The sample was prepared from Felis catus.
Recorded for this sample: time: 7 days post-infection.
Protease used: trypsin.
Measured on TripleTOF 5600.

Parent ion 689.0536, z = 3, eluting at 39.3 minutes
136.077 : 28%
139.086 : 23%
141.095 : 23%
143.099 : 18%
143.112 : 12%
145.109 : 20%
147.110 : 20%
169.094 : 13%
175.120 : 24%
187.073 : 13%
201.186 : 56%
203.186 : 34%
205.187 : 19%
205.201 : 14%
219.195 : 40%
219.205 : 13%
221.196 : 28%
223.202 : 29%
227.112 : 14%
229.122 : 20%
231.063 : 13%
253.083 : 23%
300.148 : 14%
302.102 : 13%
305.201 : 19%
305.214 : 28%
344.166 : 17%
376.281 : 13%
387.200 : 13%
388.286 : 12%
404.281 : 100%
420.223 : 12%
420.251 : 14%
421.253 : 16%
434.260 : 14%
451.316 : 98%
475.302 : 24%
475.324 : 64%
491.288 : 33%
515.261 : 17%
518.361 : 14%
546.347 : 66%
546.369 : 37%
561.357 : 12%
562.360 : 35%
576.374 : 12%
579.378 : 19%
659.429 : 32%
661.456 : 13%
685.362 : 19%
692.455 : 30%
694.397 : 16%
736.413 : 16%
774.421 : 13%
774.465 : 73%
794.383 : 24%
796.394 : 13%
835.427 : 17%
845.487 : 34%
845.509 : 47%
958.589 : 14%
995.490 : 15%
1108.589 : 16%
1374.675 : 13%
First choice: (itraq8)-VAAIDALNDGELQK(itraq8) - 99%
Elemental formula: C76[13C]14H153N23[15N]2O29 | Calculated monoisotopic mass: 2064.1676 Da | Precursor error: -13.9 ppm | Measured neutral mass: 2064.139 Da
Interpreted peaks:
y1 451.316
y2 579.378
y3 692.455
b1 404.281
b2 475.324
b3 546.347
b4 659.429
b5 774.465
b6 845.509
b7 958.589
y2-NH3 562.360
a1 376.281
a3 518.361
tag ion 305.214